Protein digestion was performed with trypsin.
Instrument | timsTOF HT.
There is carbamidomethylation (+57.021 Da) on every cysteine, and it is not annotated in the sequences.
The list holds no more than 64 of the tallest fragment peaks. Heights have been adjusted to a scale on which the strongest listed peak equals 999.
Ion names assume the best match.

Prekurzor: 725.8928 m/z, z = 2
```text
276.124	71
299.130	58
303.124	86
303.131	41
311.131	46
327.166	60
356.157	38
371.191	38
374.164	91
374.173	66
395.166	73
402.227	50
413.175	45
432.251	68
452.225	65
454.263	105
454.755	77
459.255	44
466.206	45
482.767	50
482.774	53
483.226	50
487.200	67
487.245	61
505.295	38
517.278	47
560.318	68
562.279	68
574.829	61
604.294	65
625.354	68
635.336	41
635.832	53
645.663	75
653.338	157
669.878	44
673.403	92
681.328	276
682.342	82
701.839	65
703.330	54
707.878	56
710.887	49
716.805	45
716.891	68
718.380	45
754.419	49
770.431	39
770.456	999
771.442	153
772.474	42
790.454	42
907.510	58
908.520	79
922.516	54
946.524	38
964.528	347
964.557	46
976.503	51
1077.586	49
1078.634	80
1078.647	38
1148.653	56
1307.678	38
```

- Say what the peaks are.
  {"432.251": "y4", "560.318": "y6", "673.403": "y7", "770.456": "y8", "907.510": "y9", "454.263": "y9^2", "964.528": "y10", "482.767": "y10^2", "1148.653": "y12", "574.829": "y12^2", "625.354": "y13^2", "303.131": "b4", "374.164": "b5", "487.245": "b6", "681.328": "b8", "946.524": "y10-18", "356.157": "b5-18", "459.255": "a6", "653.338": "a8", "716.891": "parent-18^2"}

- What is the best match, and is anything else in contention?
  1. GGSTAIGHPLGASGIR	near certain